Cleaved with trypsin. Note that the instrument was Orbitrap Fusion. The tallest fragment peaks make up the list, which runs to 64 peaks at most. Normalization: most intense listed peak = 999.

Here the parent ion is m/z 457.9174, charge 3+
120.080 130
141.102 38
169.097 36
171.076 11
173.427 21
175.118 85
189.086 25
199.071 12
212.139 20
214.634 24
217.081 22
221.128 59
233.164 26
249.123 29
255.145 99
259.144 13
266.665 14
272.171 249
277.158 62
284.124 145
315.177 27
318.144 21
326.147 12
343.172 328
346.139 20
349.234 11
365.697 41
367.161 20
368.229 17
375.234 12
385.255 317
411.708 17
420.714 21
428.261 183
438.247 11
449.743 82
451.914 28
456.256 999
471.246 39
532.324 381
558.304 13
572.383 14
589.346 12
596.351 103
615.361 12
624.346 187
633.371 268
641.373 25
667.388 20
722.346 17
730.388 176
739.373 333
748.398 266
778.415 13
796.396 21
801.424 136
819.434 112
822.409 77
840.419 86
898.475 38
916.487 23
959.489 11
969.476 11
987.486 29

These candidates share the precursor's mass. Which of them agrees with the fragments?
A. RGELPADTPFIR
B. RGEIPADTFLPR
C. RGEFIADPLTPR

Result: B, RGEIPADTFLPR. Count of matched b and y ions: 14 for A, 17 for B and 3 for C.

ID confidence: 0.99
Fragment assignments:
120.080: imm(F)
141.102: internal PA-CO
169.097: internal PA
175.118: y1
189.086: internal DT-CO
199.071: internal DT-H2O
217.081: internal DT
221.128: internal TF-CO
249.123: internal TF
255.145: y2-NH3
266.665: y4^2
272.171: y2
277.158: b5^2
284.124: internal PAD
315.177: a3
326.147: b3-NH3
343.172: b3
365.697: y6-H2O^2
368.229: y3-NH3
385.255: y3
411.708: b8-H2O^2
420.714: b8^2
428.261: a4
438.247: b4-H2O
449.743: y8-H2O^2
451.914: parent-H2O^3
456.256: b4
532.324: y4
596.351: a6
615.361: y5-H2O
624.346: b6
633.371: y5
722.346: b7-NH3
730.388: y6-H2O
739.373: b7
748.398: y6
801.424: y7-H2O
819.434: y7
822.409: b8-H2O
840.419: b8
898.475: y8-H2O
916.487: y8
959.489: a9
969.476: b9-H2O
987.486: b9